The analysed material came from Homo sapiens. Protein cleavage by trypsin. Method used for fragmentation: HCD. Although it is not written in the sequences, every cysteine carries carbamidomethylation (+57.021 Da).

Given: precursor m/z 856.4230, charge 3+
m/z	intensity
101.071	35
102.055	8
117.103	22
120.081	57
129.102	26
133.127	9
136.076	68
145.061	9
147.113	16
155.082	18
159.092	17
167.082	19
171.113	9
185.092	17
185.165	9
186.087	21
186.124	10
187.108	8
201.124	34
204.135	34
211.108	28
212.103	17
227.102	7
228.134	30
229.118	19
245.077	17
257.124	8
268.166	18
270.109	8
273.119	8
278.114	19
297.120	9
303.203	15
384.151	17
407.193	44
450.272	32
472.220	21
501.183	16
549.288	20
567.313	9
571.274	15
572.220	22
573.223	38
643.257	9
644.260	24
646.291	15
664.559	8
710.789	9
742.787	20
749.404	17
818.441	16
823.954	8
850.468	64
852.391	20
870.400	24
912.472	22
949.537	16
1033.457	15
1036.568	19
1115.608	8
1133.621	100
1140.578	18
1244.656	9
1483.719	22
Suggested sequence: YGGPPPDSVYSGQQPSVGTEIFVGK via the M+1 peak
Confidence in the match: 0.90
PTMs: none
Molecular formula: C116H172N28O38
Calculated monoisotopic mass: 2565.2387 Da
Explained intensity: 60%
Backbone bonds with an ion: 12 of 24
Source protein: Heterogeneous nuclear ribonucleoprotein Q (SYNCRIP, O60506)
Position in protein: 144-168
Neutral mass: 2566.247 Da (M+1 peak)
Peaks accounted for:
y11: 1133.621
immonium Y: 136.076
y8: 850.468
immonium F: 120.081
int(PPPD): 407.193
immonium Q: 101.071
y2: 204.135
y4: 450.272
y1-H2O: 129.102
b9: 870.400
int(GQ): 186.087
b5: 472.220
b9-H2O: 852.391
int(PS-H2O): 167.082
y10: 1036.568
b3: 278.114
int(GP): 155.082
int(PS): 185.092
int(GGP): 212.103
y1: 147.113
y9: 949.537
int(PSVGTE): 571.274
b10: 1033.457
y3: 303.203
y2-H2O: 186.124
y12-NH3: 1244.656
int(SG): 145.061
y11 2+: 567.313
y11-H2O: 1115.608
int(QQ): 257.124
y2-NH3: 187.108
int(SGQ): 273.119
immonium E: 102.055